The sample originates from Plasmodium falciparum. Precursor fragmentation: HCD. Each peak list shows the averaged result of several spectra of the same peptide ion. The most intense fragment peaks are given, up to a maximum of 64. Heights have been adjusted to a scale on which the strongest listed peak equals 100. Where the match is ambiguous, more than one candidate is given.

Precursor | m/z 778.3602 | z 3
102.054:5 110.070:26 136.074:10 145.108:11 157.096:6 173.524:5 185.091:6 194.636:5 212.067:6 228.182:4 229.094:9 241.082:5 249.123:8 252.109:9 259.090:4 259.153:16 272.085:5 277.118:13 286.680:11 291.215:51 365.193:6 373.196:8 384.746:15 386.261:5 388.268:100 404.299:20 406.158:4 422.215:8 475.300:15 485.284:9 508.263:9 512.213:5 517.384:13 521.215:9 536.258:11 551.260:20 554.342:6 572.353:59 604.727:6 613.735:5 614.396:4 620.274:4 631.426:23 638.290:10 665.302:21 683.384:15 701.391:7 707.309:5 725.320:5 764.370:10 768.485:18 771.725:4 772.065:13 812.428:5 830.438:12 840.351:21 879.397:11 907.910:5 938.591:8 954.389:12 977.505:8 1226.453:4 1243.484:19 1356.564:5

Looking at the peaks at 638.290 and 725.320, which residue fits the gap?
For a gap of 87.030, the match is serine (S), with residue mass 87.032.

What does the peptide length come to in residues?
A total of 18 residues.

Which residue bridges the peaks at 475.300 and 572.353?
The step is 97.053; proline (P) has residue mass 97.053 and matches it.

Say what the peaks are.
y1 +K(itraq4) = 291.215, y2 +P = 388.268, y2^2 = 194.636, y3 +S = 475.300, y4 +P = 572.353, y4^2 = 286.680, y5 +E = 701.391, y6 +E = 830.438, y7 +F = 977.505, b1 +(itraq4)-N = 259.153, b2 +Y = 422.215, b3 +E = 551.260, b4 +S = 638.290, b5 +S = 725.320, b6 +D = 840.351, b7 +N = 954.389, b10 +SSD = 1243.484, b11 +L = 1356.564, y4-H2O = 554.342, y5-H2O = 683.384, y6-H2O = 812.428, b4-H2O = 620.274, b5-H2O = 707.309, b10-NH3 = 1226.453, int. PS-CO = 157.096, int. PS = 185.091, int. EE-H2O = 241.082, int. FE-CO = 249.123, int. EE = 259.090, int. FE = 277.118, int. FEE = 406.158, E immonium = 102.054, Y immonium = 136.074, cleaved tag = 145.108

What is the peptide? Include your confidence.
(itraq4)-NYESSDNSSDLFEEPSPK(itraq4)
Probability correct: 99%

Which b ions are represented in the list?
b1, b2, b3, b4, b5, b6, b7, b10 and b11.